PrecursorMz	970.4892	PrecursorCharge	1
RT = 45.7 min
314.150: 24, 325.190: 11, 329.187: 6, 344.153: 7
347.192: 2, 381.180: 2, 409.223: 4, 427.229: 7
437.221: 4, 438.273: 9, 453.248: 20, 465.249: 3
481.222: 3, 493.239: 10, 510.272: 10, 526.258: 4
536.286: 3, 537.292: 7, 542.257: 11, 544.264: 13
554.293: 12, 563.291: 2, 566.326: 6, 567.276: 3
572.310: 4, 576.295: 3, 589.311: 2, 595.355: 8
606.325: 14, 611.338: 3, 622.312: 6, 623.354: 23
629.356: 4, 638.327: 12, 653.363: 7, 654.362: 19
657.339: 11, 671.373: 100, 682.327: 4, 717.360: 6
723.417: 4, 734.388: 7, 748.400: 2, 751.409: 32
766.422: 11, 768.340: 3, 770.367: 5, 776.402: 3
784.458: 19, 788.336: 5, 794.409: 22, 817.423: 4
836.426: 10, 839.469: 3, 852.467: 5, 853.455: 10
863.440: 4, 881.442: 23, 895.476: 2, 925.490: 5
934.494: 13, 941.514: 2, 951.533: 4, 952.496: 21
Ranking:
* SLLDDLHSA	0.99
Precursor error: +5.4 ppm; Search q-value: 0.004; Source protein: Protein zyg-11 homolog B (ZYG11B, Q9C0D3); Organism: Homo sapiens; Precursor neutral mass: 969.482 Da
Marked peaks:
y3 314.15
b8 881.44
b7 794.41
precursor-H2O 952.50
b5 544.26
b6 657.34
y5 542.26
a7 766.42
a8 853.46
y4 427.23
y7 770.37
b5-H2O 526.26
a6 629.36
b8-H2O 863.44
y4-H2O 409.22
b7-H2O 776.40
Apparently also in the isolation window: GQLPNLQTV/1 at m/z 969.55, with y3 347.19, b5 510.27, b6 623.35, y6 671.37, b7 751.41, y7 784.46, b8 852.47

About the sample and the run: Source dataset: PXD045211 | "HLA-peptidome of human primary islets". The sample analysed here came from Homo sapiens. Protease digestion: not performed. Spectrometer: timsTOF SCP.